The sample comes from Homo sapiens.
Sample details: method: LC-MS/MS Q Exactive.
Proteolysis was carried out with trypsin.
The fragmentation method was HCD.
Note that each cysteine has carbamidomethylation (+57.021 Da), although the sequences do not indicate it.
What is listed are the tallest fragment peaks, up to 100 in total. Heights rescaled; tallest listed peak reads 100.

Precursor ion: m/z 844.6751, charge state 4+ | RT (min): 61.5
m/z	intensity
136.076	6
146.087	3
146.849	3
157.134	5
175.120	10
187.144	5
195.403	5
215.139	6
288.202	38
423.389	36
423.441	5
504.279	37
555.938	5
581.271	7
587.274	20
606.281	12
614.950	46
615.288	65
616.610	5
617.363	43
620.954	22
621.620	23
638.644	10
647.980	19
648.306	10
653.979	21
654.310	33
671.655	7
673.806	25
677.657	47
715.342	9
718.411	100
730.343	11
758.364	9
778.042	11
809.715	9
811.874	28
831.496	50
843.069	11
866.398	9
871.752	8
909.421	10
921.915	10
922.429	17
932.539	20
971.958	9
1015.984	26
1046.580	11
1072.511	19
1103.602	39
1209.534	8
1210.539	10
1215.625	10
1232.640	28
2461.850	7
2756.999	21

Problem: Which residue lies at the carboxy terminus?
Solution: The residue is arginine (R).

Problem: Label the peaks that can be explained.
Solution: {"175.12": "y1", "288.20": "y2", "504.28": "y4", "617.36": "y5", "718.41": "y6", "831.50": "y7", "932.54": "y8", "1046.58": "y9", "1103.60": "y10", "1232.64": "y11", "909.42": "b7", "1209.53": "b9", "673.81": "b10^2+", "730.34": "b11^2+", "811.87": "b12^2+", "587.27": "b13^3+", "620.95": "b14^3+", "653.98": "b15^3+", "1015.98": "b16^2+", "677.66": "b16^3+", "1072.51": "b17^2+", "715.34": "b17^3+", "758.36": "b18^3+", "1215.63": "y11-NH3", "921.92": "b14-H2O^2+", "922.43": "b14-NH3^2+", "971.96": "b15-NH3^2+", "187.14": "int(TL-CO)", "215.14": "int(TL)", "136.08": "imm. Y", "654.31": "b15^3+ 13C", "1210.54": "b9 13C"}

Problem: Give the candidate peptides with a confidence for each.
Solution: {"RVMEETYYHHIYHTVAIEGNTLTLSEIR": "almost certain"}

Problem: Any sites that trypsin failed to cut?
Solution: It contains 1, located after R1.

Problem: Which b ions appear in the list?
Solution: b7, b9, b10, b11, b12, b13, b14, b15, b16, b17 and b18.

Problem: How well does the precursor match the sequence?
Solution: Taking 844.6752 as the calculated m/z, the error equals -0.1 ppm.